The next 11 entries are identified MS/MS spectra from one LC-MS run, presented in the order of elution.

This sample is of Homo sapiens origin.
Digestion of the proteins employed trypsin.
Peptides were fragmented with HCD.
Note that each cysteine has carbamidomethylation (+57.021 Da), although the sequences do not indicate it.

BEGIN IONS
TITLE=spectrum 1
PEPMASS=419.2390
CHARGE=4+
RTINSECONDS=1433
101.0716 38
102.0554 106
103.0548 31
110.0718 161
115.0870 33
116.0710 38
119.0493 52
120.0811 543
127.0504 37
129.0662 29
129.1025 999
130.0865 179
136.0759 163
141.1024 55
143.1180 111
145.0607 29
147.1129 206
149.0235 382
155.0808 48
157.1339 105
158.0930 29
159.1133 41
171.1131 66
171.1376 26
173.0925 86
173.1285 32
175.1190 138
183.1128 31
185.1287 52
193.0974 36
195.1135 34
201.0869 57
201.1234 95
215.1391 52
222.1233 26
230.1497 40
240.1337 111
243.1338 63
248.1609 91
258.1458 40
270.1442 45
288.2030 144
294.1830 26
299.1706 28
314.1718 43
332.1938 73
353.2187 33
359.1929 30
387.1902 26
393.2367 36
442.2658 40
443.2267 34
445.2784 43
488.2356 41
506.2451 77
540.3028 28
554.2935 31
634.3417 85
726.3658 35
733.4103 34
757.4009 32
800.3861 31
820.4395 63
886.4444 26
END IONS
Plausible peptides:
1. VAEKLEALSVKEETK (very strong, 99%)
Annotated peaks: 102.0554 immonium E, 116.0710 y2-17(2+), 129.1025 y1-18, 130.0865 y1-17, 143.1180 a2, 147.1129 y1, 171.1131 b2, 230.1497 y2-18, 248.1609 y2, 359.1929 y3-18, 488.2356 y4-18, 506.2451 y4, 634.3417 y5, 733.4103 y6, 820.4395 y7

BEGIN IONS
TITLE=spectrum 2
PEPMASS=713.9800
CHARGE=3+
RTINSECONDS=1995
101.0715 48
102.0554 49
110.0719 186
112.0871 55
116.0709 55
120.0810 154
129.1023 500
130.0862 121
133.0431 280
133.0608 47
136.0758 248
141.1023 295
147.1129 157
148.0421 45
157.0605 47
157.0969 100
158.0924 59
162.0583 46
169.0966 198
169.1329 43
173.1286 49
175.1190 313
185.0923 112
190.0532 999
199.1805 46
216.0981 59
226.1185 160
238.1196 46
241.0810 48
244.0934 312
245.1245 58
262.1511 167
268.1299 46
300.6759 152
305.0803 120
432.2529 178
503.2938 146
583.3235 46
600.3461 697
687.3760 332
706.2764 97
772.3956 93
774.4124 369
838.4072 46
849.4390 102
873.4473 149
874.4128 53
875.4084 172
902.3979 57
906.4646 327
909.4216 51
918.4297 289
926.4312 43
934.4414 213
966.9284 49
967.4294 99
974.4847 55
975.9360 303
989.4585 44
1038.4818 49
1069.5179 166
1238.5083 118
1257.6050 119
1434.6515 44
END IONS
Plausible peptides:
1. (ac)-M(ox)DSGTRPVGSCCSSPAGLSR (very strong, 99%)
Annotated peaks: 112.0871 immonium R-17, 129.1023 internal VG-28, 133.0431 immonium C(cam), 141.1023 internal PA-28, 157.0969 internal VG, 158.0924 y1-17, 162.0583 a1, 169.0966 internal PA, 175.1190 y1, 185.0923 internal SP, 190.0532 b1, 226.1185 internal PAG, 241.0810 b2-64, 245.1245 y2-17, 262.1511 y2, 300.6759 y6(2+), 305.0803 b2, 432.2529 y4, 503.2938 y5, 583.3235 y6-17, 600.3461 y6, 687.3760 y7, 706.2764 b6, 774.4124 y8, 838.4072 b8-64, 874.4128 a8, 902.3979 b8, 909.4216 y18-18(2+), 918.4297 y18(2+), 934.4414 y9, 966.9284 y19-18(2+), 967.4294 y19-17(2+), 975.9360 y19(2+), 1238.5083 y12, 1434.6515 y14

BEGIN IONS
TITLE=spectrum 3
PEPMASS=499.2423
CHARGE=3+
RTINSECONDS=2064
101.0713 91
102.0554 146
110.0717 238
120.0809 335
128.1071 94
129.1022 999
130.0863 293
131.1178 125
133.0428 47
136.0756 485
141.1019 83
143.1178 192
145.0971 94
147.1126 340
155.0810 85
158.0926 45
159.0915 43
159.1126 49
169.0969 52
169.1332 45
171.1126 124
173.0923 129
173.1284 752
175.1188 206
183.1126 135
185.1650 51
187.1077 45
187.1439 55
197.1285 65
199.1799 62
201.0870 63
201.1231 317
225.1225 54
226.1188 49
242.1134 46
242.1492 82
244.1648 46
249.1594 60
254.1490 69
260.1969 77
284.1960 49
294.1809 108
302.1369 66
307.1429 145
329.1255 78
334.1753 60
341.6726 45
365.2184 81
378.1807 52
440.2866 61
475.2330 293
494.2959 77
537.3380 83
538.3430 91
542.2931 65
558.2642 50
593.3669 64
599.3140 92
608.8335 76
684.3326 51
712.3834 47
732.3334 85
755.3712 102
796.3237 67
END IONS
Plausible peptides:
1. SIVTAEVSSM(ox)PACK (strong, 90%)
Annotated peaks: 102.0554 immonium E, 129.1022 y1-18, 130.0863 y1-17, 133.0428 immonium C(cam), 147.1126 y1, 173.1284 a2, 183.1126 b2-18, 201.1231 b2, 302.1369 internal TAE, 307.1429 y2, 329.1255 internal PAC, 378.1807 y3, 475.2330 y4, 732.3334 y7-64

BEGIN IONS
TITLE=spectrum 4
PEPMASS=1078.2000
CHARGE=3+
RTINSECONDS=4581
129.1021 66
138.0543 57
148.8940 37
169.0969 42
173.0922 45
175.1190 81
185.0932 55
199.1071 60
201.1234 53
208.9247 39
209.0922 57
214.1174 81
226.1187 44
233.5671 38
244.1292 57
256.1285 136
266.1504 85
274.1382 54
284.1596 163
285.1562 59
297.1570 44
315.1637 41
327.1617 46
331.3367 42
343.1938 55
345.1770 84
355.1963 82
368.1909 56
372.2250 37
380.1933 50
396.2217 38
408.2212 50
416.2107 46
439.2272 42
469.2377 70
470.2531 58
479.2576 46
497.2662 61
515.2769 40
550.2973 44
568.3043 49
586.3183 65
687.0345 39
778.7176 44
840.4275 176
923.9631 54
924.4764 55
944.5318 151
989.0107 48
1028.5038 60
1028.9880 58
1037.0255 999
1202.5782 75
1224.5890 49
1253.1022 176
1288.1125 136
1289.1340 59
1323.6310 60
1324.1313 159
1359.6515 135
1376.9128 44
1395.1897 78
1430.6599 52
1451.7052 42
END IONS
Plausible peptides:
1. VTTAAAAAATSQ(deam)DPEQHLTELREPAPGTNQR (strong, 90%)
Annotated peaks: 169.0969 internal PA, 173.0922 internal TA, 175.1190 y1, 201.1234 b2, 214.1174 internal AAA, 226.1187 internal APG, 244.1292 internal TAA, 256.1285 internal PGT, 266.1504 internal PAP, 274.1382 internal TTA, 284.1596 b3-18, 285.1562 internal AAAA, 315.1637 internal TAAA, 345.1770 internal TTAA, 355.1963 b4-18, 497.2662 b6-18, 515.2769 b6, 568.3043 b7-18, 586.3183 b7, 840.4275 y8, 923.9631 y16(2+), 1028.5038 b12-17, 1037.0255 y18(2+), 1202.5782 y21(2+), 1253.1022 y22(2+), 1324.1313 y24(2+), 1359.6515 y25(2+), 1395.1897 y26(2+), 1451.7052 y13-17

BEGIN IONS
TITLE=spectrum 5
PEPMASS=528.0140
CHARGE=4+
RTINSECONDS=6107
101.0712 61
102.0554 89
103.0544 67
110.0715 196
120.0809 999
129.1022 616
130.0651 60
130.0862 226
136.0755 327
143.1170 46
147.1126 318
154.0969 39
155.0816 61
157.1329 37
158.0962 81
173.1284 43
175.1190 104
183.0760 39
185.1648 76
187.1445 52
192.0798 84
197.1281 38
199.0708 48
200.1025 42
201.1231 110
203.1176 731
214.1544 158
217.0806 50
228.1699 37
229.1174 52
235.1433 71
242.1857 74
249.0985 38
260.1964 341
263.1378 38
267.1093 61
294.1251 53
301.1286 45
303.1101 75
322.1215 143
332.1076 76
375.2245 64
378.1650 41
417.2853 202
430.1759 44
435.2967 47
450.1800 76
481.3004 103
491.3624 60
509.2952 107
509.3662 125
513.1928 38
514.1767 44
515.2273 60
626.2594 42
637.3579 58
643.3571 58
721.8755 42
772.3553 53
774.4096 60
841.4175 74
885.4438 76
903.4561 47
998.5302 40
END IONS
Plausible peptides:
1. (carb)-FMQASEDLLKEHYVDLK (very strong, 99%)
Annotated peaks: 101.0712 immonium Q, 102.0554 immonium E, 110.0715 immonium H, 120.0809 immonium F, 129.1022 y1-18, 130.0862 y1-17, 136.0755 immonium Y, 147.1126 y1, 242.1857 y2-18, 260.1964 y2, 294.1251 a2, 322.1215 b2, 332.1076 internal SED, 375.2245 y3, 378.1650 internal YVD, 450.1800 b3, 515.2273 internal HYVD, 637.3579 y5, 774.4096 y6, 885.4438 y7-18, 903.4561 y7

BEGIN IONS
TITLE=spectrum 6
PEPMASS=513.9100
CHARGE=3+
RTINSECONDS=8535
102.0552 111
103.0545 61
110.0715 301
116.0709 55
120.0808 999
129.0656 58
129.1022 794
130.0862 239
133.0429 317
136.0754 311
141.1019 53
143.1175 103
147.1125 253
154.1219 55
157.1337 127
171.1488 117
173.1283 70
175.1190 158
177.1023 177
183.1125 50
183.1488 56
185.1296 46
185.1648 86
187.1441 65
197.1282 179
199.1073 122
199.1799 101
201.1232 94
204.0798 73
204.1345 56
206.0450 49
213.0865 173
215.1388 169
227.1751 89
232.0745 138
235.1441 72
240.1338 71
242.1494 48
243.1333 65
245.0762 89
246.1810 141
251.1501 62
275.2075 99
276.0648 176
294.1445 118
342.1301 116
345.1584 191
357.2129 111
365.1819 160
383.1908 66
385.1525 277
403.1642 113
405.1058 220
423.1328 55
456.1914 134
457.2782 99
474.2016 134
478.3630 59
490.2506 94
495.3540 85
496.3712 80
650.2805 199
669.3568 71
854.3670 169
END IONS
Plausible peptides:
1. EICALVGFCDEVK (very strong, 99%)
Annotated peaks: 102.0552 a1, 120.0808 immonium F, 129.1022 y1-18, 130.0862 y1-17, 133.0429 immonium C(cam), 147.1125 y1, 215.1388 a2, 243.1333 b2, 246.1810 y2, 345.1584 internal ICA, 357.2129 y3-18, 385.1525 b3-18, 403.1642 b3, 405.1058 internal CDE, 423.1328 internal FCD, 456.1914 b4-18, 474.2016 b4, 490.2506 y4, 650.2805 y5, 854.3670 y7

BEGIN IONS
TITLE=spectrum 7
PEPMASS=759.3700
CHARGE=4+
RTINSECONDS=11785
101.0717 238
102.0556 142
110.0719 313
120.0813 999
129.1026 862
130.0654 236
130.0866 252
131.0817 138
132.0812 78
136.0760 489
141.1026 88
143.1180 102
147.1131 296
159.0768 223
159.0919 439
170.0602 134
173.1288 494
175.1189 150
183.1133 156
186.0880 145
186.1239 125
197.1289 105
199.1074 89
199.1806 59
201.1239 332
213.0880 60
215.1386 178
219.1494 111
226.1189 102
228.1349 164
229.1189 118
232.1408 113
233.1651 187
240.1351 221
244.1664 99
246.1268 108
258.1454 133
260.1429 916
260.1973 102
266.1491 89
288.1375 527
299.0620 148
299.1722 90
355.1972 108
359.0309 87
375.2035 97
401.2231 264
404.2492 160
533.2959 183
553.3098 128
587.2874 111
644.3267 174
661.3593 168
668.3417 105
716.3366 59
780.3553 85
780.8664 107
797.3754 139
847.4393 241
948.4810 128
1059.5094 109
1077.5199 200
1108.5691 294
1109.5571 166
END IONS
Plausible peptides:
1. (carb)-MLLADQGQSWKEEVVTVETWQEGSLK (strong, 90%)
Annotated peaks: 101.0717 immonium Q, 102.0556 immonium E, 129.1026 y1-18, 130.0866 y1-17, 147.1131 y1, 159.0919 immonium W, 258.1454 y5-18(2+), 260.1429 a2, 260.1973 y2, 288.1375 b2, 401.2231 b3, 404.2492 y4, 533.2959 y5, 587.2874 b5, 644.3267 y6-17, 661.3593 y6, 780.3553 b13(2+), 847.4393 y7, 948.4810 y8, 1059.5094 y9-18, 1077.5199 y9

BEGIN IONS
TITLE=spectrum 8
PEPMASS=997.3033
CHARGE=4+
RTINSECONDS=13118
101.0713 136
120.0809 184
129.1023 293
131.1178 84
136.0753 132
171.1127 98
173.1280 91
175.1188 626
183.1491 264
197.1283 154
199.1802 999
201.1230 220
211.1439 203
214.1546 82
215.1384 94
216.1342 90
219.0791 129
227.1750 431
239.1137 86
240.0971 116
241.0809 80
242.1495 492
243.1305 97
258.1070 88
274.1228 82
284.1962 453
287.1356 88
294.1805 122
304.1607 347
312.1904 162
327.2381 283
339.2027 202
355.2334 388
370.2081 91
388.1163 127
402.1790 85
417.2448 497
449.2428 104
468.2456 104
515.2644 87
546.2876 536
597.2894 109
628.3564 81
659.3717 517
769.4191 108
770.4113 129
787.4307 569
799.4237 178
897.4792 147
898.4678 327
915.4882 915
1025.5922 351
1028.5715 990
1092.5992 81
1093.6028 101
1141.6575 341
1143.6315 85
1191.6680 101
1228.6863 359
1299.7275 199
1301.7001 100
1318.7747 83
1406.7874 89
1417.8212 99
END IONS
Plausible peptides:
1. LLGALCLQRPPVVSKPLTPLQEEM(ox)ASLLQQIEIER (very strong, 99%)
Annotated peaks: 101.0713 immonium Q, 171.1127 internal LG, 173.1280 internal SL-28, 175.1188 y1, 183.1491 internal PL-28, 197.1283 internal PV, 199.1802 a2, 201.1230 internal SL, 211.1439 internal PL, 214.1546 internal LQ-28, 215.1384 internal LT, 216.1342 internal SK, 219.0791 internal M(ox)A, 227.1750 b2, 240.0971 internal QE-18, 242.1495 internal LQ, 258.1070 internal QE, 274.1228 internal LC, 284.1962 b3, 287.1356 y2-17, 294.1805 internal PPV, 304.1607 y2, 312.1904 internal PLT, 327.2381 a4, 339.2027 internal PLQ, 355.2334 b4, 370.2081 internal LQQ, 402.1790 internal CLQ, 417.2448 y3, 449.2428 y7-18(2+), 468.2456 internal PLQE, 515.2644 internal LCLQ, 546.2876 y4, 597.2894 internal PLQEE, 659.3717 y5, 769.4191 y6-18, 787.4307 y6, 897.4792 y7-18, 898.4678 y7-17, 915.4882 y7, 1025.5922 b9, 1028.5715 y8, 1141.6575 y9, 1228.6863 y10, 1299.7275 y11, 1318.7747 b12, 1417.8212 b13

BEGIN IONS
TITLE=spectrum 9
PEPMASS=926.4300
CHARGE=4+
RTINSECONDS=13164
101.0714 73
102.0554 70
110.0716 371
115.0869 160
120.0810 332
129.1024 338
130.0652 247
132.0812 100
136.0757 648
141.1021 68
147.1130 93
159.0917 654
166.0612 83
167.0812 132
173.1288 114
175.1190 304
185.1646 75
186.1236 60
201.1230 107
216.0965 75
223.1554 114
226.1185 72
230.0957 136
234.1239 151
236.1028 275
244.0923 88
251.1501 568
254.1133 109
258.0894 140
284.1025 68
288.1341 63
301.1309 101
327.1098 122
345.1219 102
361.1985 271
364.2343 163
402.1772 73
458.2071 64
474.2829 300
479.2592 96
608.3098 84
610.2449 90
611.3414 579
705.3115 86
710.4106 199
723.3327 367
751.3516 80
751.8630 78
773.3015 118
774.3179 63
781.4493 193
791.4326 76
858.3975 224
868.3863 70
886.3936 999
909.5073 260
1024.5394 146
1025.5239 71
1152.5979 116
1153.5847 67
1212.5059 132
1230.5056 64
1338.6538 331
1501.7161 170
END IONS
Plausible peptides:
1. LHLDEDYPCSLVGNWNTWYGEQDQAVHLWR at M+1 (strong, 85%)
Annotated peaks: 101.0714 immonium Q, 102.0554 immonium E, 110.0716 immonium H, 136.0757 immonium Y, 159.0917 immonium W, 173.1288 internal SL-28, 175.1190 y1, 201.1230 internal SL, 216.0965 internal NT, 223.1554 a2, 230.0957 internal PC-28, 244.0923 internal QD, 251.1501 b2, 258.0894 internal PC, 288.1341 internal TW, 301.1309 internal NW, 327.1098 internal PCS-18, 345.1219 internal PCS, 361.1985 y2, 364.2343 b3, 402.1772 internal WNT, 458.2071 internal PCSL, 474.2829 y3, 479.2592 b4, 608.3098 b5, 611.3414 y4, 710.4106 y5, 723.3327 b6, 781.4493 y6, 858.3975 a7, 868.3863 b7-18, 886.3936 b7, 909.5073 y7, 1024.5394 y8, 1152.5979 y9, 1212.5059 b10-18, 1230.5056 b10, 1338.6538 y11, 1501.7161 y12

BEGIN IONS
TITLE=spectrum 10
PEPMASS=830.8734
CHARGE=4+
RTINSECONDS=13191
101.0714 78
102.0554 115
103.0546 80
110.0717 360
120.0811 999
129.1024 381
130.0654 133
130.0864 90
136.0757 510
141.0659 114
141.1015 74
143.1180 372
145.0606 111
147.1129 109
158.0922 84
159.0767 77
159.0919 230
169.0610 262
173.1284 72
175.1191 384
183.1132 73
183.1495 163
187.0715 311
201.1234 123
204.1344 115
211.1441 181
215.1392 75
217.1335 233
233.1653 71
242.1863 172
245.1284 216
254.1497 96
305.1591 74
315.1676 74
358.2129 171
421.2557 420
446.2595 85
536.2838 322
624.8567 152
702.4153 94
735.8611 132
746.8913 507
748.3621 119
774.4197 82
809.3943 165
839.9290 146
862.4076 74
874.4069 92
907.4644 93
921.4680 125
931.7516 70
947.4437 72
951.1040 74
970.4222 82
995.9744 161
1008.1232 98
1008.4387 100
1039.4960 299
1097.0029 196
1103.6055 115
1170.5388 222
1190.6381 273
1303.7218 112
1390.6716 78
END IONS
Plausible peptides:
1. EGLN(deam)GGGGGGSHFDSPFEFGFTFRNPDDVFR (strong, 85%)
Annotated peaks: 102.0554 a1, 110.0717 immonium H, 120.0811 immonium F, 145.0606 internal GS, 158.0922 y1-17, 159.0767 a2, 169.0610 b2-18, 175.1191 y1, 187.0715 b2, 217.1335 internal PF-28, 245.1284 internal PF, 305.1591 y2-17, 421.2557 y3, 536.2838 y4, 735.8611 y12(2+), 748.3621 y6, 809.3943 y13(2+), 862.4076 y7, 874.4069 y22(3+), 947.4437 y15(2+), 995.9744 y16(2+), 1039.4960 y17(2+), 1097.0029 y18(2+), 1170.5388 y19(2+)

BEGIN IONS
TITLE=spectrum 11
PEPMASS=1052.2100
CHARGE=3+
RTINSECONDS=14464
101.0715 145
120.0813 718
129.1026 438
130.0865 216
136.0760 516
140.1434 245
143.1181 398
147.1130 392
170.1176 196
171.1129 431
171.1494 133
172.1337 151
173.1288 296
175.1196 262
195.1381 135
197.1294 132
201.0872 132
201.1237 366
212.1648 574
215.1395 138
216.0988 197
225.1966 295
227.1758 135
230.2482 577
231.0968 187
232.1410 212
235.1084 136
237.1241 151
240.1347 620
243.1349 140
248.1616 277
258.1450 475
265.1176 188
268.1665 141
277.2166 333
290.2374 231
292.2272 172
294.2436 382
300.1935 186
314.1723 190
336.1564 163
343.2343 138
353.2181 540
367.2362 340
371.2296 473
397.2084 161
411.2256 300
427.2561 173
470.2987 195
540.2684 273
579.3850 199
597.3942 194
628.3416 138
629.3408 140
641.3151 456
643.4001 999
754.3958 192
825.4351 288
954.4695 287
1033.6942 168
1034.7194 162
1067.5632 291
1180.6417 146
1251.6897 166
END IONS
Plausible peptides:
1. AVSLVTDSTSTFLSQTTYALIEAITEYTK at M+1 (strong, 90%)
Annotated peaks: 101.0715 immonium Q, 120.0813 immonium F, 129.1026 y1-18, 130.0865 y1-17, 136.0760 immonium Y, 143.1181 a2, 147.1130 y1, 171.1129 b2, 173.1288 internal SL-28, 197.1294 internal IT-18, 201.0872 internal EA, 201.1237 internal SL, 215.1395 internal IT, 216.0988 internal SQ, 227.1758 internal LI, 231.0968 internal TE, 235.1084 internal YA, 237.1241 internal TY-28, 240.1347 b3-18, 243.1349 internal IE, 248.1616 y2, 258.1450 b3, 265.1176 internal TY, 300.1935 internal VSL, 314.1723 internal IEA, 336.1564 internal STF, 343.2343 a4, 353.2181 b4-18, 371.2296 b4, 411.2256 y3, 427.2561 internal ALIE, 470.2987 b5, 540.2684 y4, 641.3151 y5, 754.3958 y6, 825.4351 y7, 954.4695 y8, 1067.5632 y9, 1180.6417 y10, 1251.6897 y11